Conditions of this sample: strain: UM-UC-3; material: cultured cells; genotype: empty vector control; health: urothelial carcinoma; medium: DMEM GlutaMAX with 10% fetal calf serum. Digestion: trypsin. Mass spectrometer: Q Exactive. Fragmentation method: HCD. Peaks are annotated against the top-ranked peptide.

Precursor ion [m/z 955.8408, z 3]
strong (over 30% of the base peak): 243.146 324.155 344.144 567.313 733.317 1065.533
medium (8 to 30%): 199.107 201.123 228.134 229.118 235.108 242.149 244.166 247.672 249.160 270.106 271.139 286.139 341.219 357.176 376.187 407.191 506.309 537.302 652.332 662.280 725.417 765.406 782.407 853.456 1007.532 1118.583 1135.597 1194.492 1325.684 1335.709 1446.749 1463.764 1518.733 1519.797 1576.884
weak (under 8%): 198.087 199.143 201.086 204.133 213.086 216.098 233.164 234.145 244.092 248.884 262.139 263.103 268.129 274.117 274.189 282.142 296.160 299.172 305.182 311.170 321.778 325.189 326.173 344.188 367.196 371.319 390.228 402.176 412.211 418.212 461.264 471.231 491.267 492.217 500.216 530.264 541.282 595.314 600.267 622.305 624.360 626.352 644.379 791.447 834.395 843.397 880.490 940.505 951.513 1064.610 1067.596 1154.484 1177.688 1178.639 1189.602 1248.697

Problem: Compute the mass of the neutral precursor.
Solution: By the relation M = (m/z − 1.00728) × 3, M is 2864.501 Da.

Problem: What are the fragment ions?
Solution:
262.139	y2
390.228	y3
537.302	y4
652.332	y5
765.406	y6
1007.532	y8
1135.597	y9
1248.697	y10
1335.709	y11
1463.764	y12
199.107	b2
286.139	b3
626.352	b6
725.417	b7
940.505	b9
1118.583	y9-NH3
1446.749	y12-NH3
1325.684	y22-NH3++
268.129	b3-H2O
367.196	b4-H2O

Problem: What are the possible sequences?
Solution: TPSVQLVQSWYIQSLQELLDFKDK
Confidence: confident, 99%